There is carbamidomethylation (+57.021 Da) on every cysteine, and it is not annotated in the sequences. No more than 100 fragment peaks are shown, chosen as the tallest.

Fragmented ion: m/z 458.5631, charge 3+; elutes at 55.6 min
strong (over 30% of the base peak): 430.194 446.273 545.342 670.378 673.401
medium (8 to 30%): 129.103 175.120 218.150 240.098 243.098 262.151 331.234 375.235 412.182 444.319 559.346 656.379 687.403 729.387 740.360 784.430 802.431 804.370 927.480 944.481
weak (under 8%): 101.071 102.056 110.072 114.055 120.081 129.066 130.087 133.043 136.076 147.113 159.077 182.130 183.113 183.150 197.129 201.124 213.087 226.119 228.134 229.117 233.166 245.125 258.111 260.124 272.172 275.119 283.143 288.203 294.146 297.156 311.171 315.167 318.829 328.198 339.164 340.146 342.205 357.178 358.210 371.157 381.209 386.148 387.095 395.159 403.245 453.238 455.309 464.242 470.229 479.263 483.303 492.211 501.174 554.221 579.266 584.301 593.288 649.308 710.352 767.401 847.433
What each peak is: 147.113 = y1, 218.150 = y2, 331.234 = y3, 444.319 = y4, 559.346 = y5, 687.403 = y6, 847.433 = y7, 944.481 = y8, 315.167 = b3, 430.194 = b4, 129.103 = y1-H2O, 130.087 = y1-NH3, 201.124 = y2-NH3, 670.378 = y6-NH3, 297.156 = b3-H2O, 412.182 = b4-H2O, 159.077 = a2, 342.205 = int. DLL, 357.178 = int. QDL, 386.148 = int. PCQ, 501.174 = int. DPCQ, 101.071 = Imm-Q, 133.043 = Imm-C(cam)
Ranking:
  DAKDPCQDLLAK (near certain, 99%)
Elemental formula: C57H96N16O21S | Precursor mass error: +1.3 ppm | Backbone bonds with an ion: 9 of 11 | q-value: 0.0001 | Source protein: serine--tRNA ligase (BN1205_000670, B6KHT7) | Residues: 71-82

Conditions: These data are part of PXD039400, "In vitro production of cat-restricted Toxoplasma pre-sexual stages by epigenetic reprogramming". The study's record names Homo sapiens and Toxoplasma gondii RH. Proteins were subjected to digestion with trypsin. Note that the instrument was Q Exactive HF.